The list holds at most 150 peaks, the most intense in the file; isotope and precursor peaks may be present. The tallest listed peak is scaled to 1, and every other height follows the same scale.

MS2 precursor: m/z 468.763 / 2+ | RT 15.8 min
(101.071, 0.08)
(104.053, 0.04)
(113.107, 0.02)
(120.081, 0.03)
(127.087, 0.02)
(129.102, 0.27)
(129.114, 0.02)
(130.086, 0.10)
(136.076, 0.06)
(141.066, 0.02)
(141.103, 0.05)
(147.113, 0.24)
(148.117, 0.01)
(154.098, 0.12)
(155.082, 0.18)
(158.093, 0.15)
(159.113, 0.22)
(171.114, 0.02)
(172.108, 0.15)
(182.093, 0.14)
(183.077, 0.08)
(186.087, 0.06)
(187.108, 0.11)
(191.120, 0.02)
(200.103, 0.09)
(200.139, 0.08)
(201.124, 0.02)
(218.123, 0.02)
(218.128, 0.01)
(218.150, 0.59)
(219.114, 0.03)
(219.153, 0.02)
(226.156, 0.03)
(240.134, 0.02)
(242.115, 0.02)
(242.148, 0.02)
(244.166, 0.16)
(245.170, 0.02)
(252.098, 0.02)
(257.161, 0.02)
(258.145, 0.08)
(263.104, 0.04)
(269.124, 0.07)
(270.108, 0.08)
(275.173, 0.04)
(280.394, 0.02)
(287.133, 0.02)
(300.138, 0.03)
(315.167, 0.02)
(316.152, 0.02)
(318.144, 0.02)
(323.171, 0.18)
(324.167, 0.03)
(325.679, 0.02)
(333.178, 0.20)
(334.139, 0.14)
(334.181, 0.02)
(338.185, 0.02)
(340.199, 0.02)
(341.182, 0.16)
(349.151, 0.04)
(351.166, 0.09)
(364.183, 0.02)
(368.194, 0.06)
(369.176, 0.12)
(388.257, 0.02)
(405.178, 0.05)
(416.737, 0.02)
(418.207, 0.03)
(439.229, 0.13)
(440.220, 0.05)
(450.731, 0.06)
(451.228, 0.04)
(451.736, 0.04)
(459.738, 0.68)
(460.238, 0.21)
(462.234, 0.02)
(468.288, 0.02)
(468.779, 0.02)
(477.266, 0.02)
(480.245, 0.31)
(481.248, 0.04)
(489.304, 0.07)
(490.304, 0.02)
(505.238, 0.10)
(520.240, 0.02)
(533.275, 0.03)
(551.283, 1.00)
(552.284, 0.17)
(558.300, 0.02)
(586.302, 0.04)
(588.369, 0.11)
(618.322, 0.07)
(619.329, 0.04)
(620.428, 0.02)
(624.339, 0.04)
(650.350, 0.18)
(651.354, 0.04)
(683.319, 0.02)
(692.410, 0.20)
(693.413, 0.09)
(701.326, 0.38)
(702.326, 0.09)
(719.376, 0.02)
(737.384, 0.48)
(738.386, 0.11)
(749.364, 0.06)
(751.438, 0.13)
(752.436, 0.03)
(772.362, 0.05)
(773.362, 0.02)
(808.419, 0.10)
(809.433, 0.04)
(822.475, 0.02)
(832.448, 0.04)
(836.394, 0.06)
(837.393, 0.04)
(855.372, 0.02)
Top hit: NAYVTIQK
Confidence in the match: fairly confident, 90%
Elemental formula: C42H69N11O13
Calculated monoisotopic mass: 935.5076 Da
Explained intensity: 15%
Protein match: Large ribosomal subunit protein uL3 (rplC, F0REZ2)
Neutral mass: 935.511 Da
Residues the ladder does not order: none
Assignments: 129.102: y1-18, 147.113: y1, 158.093: a2, 751.438: y6, 588.369: y5, 130.086: y1-17, 258.145: y2-17, 101.071: imm. Q, 489.304: y4, 136.076: imm. Y, 186.087: b2, 275.173: y2, 349.151: b3, 752.436: y6 M+1, 388.257: y3, 257.161: y2-18, 490.304: y4 M+1, 822.475: y7, 148.117: y1 M+1
Apparently also in the isolation window: QASVAFDAK [z=2] - 200.103: b2, 218.150: y2, 287.133: b3, 333.178: y3, 480.245: y4, 551.283: y5, 650.350: y6, 737.384: y7, 808.419: y8

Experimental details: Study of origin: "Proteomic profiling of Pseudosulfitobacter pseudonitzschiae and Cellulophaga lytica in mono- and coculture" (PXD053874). Species listed for the study: Cellulophaga lytica and Pseudosulfitobacter pseudonitzschiae. Sample details: material: cells from agar colonies; medium: RMAR agar (1.2% agar). Digestion of the proteins employed trypsin. Peptides were fragmented with HCD and the spectra were recorded on Orbitrap Exploris 480.